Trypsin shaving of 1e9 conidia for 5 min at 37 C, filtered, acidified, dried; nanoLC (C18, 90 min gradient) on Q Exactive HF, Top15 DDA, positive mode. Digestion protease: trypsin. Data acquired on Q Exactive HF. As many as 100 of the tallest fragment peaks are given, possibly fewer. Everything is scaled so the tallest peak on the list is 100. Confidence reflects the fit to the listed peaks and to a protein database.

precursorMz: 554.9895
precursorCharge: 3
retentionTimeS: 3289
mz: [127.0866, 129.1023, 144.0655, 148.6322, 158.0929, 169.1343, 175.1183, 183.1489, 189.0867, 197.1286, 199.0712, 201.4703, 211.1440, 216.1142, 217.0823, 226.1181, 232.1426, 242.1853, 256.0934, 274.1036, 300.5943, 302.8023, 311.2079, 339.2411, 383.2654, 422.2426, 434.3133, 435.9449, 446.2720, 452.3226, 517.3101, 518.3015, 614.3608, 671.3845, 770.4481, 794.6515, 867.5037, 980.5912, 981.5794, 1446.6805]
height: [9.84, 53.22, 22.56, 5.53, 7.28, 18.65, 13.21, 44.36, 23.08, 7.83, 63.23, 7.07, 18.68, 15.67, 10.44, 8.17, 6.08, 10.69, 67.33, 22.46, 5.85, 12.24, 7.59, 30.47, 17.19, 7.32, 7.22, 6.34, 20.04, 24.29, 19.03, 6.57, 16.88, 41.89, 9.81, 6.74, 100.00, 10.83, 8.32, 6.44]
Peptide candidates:
1) DTGAPIKIPVGPATLGR (confidence 0.99)
Modifications: none
Elemental formula: C74H127N21O22
Monoisotopic mass: 1661.9465 Da
Bonds covered: 11 of 16
Identified fragments:
- y1, 175.1183
- y2, 232.1426
- y4, 446.2720
- y5, 517.3101
- y6, 614.3608
- y7, 671.3845
- y8, 770.4481
- y9, 867.5037
- y10, 980.5912
- b2, 217.0823
- b3, 274.1036
- y1-17, 158.0929
- b2-18, 199.0712
- b3-18, 256.0934
- a2, 189.0867
- internal-PV-28, 169.1343
- internal-PI-28, 183.1489
- internal-PV, 197.1286
- internal-PI, 211.1440
- internal-GAP, 226.1181
- internal-IK, 242.1853
- internal-PIK, 339.2411
- internal-PVGPA, 422.2426
- internal-PIKI, 452.3226